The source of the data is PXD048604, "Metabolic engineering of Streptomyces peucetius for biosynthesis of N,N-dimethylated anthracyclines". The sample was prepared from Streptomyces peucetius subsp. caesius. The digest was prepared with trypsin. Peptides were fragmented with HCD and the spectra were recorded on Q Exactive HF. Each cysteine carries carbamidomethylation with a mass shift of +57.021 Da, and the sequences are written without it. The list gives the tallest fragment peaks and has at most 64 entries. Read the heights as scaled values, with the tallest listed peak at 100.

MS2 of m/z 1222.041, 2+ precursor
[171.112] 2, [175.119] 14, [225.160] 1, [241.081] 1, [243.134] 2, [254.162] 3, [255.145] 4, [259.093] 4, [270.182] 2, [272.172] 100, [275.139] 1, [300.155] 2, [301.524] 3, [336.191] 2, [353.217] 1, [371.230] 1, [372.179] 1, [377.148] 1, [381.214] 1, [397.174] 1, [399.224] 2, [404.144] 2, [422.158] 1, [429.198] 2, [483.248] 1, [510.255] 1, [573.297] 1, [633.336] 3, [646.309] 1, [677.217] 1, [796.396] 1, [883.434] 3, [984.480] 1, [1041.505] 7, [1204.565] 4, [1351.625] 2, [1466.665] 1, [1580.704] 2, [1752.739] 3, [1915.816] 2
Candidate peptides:
#1 VGIEEYGDNDFYGTSYFVDPR, 0.99
Modifications: none
Bond coverage: 15 of 20
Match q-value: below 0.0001
Protein: Acyltransferase (OGH68_30775, A0ABY6IEI6)
Residues: 211-231
Species: Streptomyces peucetius
Annotation:
175.12	y1
272.17	y2
633.34	y5
796.40	y6
883.43	y7
984.48	y8
1041.51	y9
1204.57	y10
1351.63	y11
1466.67	y12
1580.70	y13
1752.74	y15
1915.82	y16
270.18	b3
399.22	b4
254.16	y2-H2O
255.15	y2-NH3
381.21	b4-H2O
510.26	b5-H2O
371.23	a4
171.11	int GI
241.08	int EE-H2O
243.13	int IE
259.09	int EE
300.16	int GIE
372.18	int IEE
377.15	int NDF
404.14	int EEY-H2O
422.16	int EEY
429.20	int GIEE